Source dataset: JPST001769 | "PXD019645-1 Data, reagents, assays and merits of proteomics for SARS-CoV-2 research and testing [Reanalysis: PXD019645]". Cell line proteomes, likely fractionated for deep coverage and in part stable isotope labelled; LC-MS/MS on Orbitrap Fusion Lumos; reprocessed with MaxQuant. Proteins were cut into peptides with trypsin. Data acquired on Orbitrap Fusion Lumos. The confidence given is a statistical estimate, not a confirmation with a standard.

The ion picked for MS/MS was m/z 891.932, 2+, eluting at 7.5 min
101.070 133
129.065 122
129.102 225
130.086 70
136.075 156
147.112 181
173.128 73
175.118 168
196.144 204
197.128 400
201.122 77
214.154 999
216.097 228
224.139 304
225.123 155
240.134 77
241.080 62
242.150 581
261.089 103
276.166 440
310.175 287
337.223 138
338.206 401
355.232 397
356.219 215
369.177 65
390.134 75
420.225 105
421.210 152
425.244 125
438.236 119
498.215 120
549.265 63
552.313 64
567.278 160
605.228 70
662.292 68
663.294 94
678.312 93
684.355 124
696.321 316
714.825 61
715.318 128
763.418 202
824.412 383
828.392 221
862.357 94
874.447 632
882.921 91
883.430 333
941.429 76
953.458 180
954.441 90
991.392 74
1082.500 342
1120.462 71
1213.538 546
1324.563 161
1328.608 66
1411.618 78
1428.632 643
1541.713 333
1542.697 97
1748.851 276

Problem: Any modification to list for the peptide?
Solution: None.

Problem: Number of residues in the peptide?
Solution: Residues: 14.

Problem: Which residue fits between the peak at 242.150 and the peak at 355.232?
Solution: Spacing 113.082 -> leucine or isoleucine (L/I), residue mass 113.084.

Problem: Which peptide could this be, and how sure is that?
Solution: QLLSQMEEKEEQYK
Estimated probability: 99%
Also possible: none

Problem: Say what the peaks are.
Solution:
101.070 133 a1
129.065 122 ?
129.102 225 y1-H2O
130.086 70 y1-NH3
136.075 156 imm Y
147.112 181 y1
173.128 73 LS-CO internal
175.118 168 ?
196.144 204 ?
197.128 400 ?
201.122 77 LS internal
214.154 999 a2
216.097 228 SQ internal
224.139 304 b2-H2O
225.123 155 b2-NH3
240.134 77 ?
241.080 62 ?
242.150 581 b2
261.089 103 ME internal
276.166 440 ?
310.175 287 y2
337.223 138 b3-H2O
338.206 401 b3-NH3
355.232 397 b3
356.219 215 ?
369.177 65 ?
390.134 75 MEE internal
420.225 105 y3-H2O
421.210 152 y3-NH3
425.244 125 b4-NH3
438.236 119 y3
498.215 120 ?
549.265 63 y4-H2O
552.313 64 b5-H2O
567.278 160 y4
605.228 70 ?
662.292 68 y10-H2O(2+)
663.294 94 ?
678.312 93 y5-H2O
684.355 124 ?
696.321 316 y5
714.825 61 y11(2+)
715.318 128 ?
763.418 202 ?
824.412 383 y6
828.392 221 ?
862.357 94 ?
874.447 632 ?
882.921 91 precursor-H2O(2+)
883.430 333 ?
941.429 76 ?
953.458 180 y7
954.441 90 ?
991.392 74 ?
1082.500 342 y8
1120.462 71 ?
1213.538 546 y9
1324.563 161 y10-NH3
1328.608 66 b11-NH3
1411.618 78 y11-NH3
1428.632 643 y11
1541.713 333 y12
1542.697 97 ?
1748.851 276 ?

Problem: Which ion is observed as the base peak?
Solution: Peak at m/z 214.154, assigned a2: the first 2 residues (QL), charge 1+, minus CO.

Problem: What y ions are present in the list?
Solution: y1, y2, y3, y4, y5, y6, y7, y8, y9, y11 and y12.

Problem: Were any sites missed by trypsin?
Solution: Yes, 1; the enzyme did not cut after K9.

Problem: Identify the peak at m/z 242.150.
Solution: It is b2 at m/z 242.150: the first 2 residues (QL), charge 1+.